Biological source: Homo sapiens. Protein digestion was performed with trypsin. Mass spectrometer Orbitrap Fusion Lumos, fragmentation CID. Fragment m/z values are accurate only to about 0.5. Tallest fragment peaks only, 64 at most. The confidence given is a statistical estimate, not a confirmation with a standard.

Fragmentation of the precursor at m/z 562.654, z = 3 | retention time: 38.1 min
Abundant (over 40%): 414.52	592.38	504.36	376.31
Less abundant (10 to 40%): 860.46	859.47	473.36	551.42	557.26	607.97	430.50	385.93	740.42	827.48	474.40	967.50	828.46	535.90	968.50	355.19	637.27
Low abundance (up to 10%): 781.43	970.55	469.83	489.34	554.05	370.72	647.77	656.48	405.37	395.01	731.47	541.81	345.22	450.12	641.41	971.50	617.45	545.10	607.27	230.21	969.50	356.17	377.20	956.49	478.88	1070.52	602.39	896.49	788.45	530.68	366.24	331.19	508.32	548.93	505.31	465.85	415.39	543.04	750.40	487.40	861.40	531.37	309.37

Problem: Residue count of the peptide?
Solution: Its length is 12 residues.

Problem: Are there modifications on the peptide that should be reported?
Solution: Yep: a TMT 6/10/11-plex tag on the N-terminus and a TMT 6/10/11-plex tag on K12.

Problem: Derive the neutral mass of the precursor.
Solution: 1684.940 Da, from (m/z − 1.00728) × 3.

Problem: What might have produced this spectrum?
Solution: [+229.1629]-DTGLTAAPQEPK[+229.1629] (secure, 99%)

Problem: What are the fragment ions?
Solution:
414.52,y5 2+
592.38,y9 2+
376.31,y1
859.47,b7
473.36,y2
430.50,b7 2+
385.93,b6-H2O 2+
827.48,y5
535.90,y8 2+
469.83,b8-H2O 2+
395.01,b6 2+
345.22,b1
377.20,y1 isotope
956.49,b8
478.88,b8 2+
1070.52,y8
602.39,y3
788.45,b6

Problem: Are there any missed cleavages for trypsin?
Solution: Missed sites: 0.